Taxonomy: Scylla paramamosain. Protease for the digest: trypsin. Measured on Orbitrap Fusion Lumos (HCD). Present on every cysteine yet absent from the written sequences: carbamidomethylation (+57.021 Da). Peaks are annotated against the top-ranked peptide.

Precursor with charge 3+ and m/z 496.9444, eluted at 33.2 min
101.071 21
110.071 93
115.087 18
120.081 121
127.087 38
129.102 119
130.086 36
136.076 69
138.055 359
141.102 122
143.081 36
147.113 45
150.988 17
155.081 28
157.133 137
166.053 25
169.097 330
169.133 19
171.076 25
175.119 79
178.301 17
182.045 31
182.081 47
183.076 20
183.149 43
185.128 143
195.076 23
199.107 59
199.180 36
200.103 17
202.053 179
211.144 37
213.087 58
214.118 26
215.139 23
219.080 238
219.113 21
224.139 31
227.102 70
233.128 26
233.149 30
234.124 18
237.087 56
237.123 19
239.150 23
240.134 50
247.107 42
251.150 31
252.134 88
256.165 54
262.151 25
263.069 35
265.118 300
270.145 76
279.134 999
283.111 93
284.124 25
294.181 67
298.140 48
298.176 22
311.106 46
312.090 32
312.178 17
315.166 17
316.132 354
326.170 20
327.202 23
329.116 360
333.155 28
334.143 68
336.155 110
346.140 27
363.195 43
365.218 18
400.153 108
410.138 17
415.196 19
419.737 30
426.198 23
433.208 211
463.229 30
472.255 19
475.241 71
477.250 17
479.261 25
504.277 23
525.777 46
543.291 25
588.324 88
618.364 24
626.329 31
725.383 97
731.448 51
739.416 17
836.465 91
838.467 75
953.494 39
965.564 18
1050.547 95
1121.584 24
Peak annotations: {"y(1)": 147.11, "y(2)": 294.18, "y(3)": 365.22, "y(4)": 479.26, "y(4)++": 240.13, "y(5)": 626.33, "y(6)": 739.42, "y(7)": 836.47, "b(3)": 326.17, "y(1)-H2O": 129.10, "y(1)-NH3": 130.09, "a(2)": 169.13, "a(3)": 298.18, "imm(Q)": 101.07, "imm(F)": 120.08}
Sequence: VPEAQKPLFNAFK
Chance of being right: 90%
Alternatives: -
Cleavages seen: 8 of 12 | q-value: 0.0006 | Protein's organism: Scylla paramamosain | Order taken from the database: V1-E3, A4-K6
Further peaks fit a co-eluting peptide: LAALAPDIHIYHR/3 at m/z 497.28, with y(1) 175.12, b(2) 185.13, b(3) 256.17, y(2) 312.18, y(3) 475.24, y(4) 588.32, y(5) 725.38, y(6) 838.47, y(7) 953.49, y(8) 1050.55, y(9) 1121.58